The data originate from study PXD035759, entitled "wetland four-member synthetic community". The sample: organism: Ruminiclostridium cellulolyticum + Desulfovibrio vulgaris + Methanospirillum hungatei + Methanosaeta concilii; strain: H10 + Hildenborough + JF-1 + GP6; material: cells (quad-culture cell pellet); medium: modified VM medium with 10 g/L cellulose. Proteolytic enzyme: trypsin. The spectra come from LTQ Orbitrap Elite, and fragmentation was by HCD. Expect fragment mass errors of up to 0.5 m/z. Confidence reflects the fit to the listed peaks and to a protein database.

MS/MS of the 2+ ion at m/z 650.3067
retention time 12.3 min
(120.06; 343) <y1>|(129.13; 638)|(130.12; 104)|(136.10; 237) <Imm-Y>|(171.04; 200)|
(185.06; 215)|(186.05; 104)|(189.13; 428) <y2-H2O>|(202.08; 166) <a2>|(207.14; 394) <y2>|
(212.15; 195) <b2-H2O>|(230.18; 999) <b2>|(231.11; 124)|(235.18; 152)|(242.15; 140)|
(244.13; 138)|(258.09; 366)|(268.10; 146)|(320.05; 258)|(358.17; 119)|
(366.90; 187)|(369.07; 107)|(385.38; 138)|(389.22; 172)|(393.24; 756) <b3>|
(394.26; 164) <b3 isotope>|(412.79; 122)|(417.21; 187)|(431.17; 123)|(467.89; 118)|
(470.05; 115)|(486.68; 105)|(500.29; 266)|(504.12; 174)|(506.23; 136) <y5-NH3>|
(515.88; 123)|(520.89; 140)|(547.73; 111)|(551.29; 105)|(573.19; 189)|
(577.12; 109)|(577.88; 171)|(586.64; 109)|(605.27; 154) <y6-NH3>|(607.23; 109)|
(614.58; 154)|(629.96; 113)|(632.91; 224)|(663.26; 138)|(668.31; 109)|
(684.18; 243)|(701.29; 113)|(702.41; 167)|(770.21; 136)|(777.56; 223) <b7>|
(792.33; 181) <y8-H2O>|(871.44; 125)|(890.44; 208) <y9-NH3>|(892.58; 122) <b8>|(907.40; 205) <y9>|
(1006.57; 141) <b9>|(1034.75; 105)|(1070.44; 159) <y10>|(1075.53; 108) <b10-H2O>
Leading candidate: TKYPSTVDNSST
Confidence in the match: 99%
PTMs: none
Monoisotopic mass: 1298.5990 Da
Error: -0.1 ppm
Bond coverage: 7 of 11
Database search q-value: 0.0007
Protein: cellulase (Ccel_1809, B8I316)
Protein positions: 118-129
Protein's organism: Ruminiclostridium cellulolyticum
Neutral mass: 1298.599 Da